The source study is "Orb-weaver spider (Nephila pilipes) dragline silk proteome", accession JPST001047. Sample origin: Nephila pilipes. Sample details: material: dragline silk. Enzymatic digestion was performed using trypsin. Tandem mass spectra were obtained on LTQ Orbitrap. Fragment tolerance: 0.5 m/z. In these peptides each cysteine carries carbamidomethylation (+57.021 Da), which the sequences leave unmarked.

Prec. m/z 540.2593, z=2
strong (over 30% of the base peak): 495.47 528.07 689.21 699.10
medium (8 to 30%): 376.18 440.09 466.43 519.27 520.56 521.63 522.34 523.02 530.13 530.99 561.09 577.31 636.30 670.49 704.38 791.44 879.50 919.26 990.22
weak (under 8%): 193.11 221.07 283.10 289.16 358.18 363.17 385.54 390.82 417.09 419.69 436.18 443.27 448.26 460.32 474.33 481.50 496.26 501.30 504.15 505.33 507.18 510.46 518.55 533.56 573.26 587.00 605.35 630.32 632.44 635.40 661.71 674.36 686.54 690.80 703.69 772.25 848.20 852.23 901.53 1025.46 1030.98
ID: GIGYGAGGASGAAA
Assignment confidence: 99%
Modified residues: none | Chemical formula: C45H70N14O17 | Matched intensity: 29% | Bonds covered: 10 of 13 | Source protein: Major ampullate spidroin 3B variant 1 (MaSp3B1, A0A8X6QY90) | Taxon: Nephila pilipes | Measured neutral mass: 1078.504 Da | Peptide ends: one end was not made by the enzyme | Stretches of unproven order: G1-G3, G8-A9
Fragment ions: 689.21 (y10), 530.99 (prec-H2O 2+), 919.26 (b12), 519.27 (b6), 990.22 (b13), 561.09 (y8), 704.38 (b9), 791.44 (b10), 376.18 (y5), 448.26 (b5), 289.16 (y4), 501.30 (b6-H2O), 504.15 (y7), 852.23 (y11), 848.20 (b11), 363.17 (a4), 358.18 (y5-H2O)